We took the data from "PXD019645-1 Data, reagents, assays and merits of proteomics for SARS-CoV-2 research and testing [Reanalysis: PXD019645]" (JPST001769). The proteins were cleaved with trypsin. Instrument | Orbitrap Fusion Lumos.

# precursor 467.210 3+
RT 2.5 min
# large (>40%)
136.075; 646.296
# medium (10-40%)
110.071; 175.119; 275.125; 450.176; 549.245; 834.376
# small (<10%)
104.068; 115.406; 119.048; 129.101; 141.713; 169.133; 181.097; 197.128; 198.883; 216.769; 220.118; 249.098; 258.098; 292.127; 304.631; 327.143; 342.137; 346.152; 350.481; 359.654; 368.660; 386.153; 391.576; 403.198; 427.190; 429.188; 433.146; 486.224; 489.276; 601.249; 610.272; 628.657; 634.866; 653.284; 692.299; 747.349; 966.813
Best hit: YQHHSTPVC[Carbamidomethyl]DR
Estimated probability: 99%
Close rivals: none
Modifications: carbamidomethylation on C9
Molecular formula: C58H86N20O19S
Intensity explained: 80%
Bonds covered: 8 of 10
Observed mass: 1398.608 Da
Peak assignments: 646.30: y5 | 136.08: Imm-Y | 450.18: y3 | 549.25: y4 | 110.07: Imm-H | 175.12: y1 | 834.38: y7 | 275.13: y4++ | 169.13: int PV-CO | 429.19: b3 | 486.22: y8++ | 747.35: y6 | 327.14: b5++ | 368.66: b6-H2O++ | 292.13: b2 | 653.28: b5 | 433.15: y3-NH3 | 610.27: y10-NH3++ | 197.13: int PV